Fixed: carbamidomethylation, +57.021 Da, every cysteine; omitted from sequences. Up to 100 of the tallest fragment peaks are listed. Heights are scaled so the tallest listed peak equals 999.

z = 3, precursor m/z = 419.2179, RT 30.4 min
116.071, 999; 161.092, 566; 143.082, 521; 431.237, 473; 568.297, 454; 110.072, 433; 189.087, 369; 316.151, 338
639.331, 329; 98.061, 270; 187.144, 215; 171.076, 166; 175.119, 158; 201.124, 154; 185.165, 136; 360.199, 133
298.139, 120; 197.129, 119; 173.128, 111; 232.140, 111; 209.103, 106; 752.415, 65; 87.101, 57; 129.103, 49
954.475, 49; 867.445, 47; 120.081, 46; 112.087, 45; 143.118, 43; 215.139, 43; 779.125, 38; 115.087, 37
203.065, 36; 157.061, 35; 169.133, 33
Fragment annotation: 175.119 y1; 232.140 y2; 360.199 y3; 431.237 y4; 568.297 y5; 639.331 y6; 752.415 y7; 867.445 y8; 954.475 y9; 189.087 b2; 171.076 b2-18; 161.092 a2; 173.128 int. LS-28; 187.144 int. TL-28; 197.129 int. TL-18; 201.124 int. LS; 203.065 int. SD; 209.103 int. AH; 215.139 int. TL; 298.139 int. LSD-18; 316.151 int. LSD; 110.072 H immonium; 112.087 R-17 immonium
Match: STLSDLAHAQGR - 99%
Formula: C51H86N18O19; Monoisotopic mass: 1254.6317 Da; Cleavages seen: 10 of 11; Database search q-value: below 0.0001; Precursor neutral mass: 1254.632 Da

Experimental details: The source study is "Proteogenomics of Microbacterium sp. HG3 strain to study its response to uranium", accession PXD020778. Species: Microbacterium sp. Experimental condition: strain: HG3. For digestion, trypsin was used. The mass spectrometer used for acquisition was Q Exactive HF.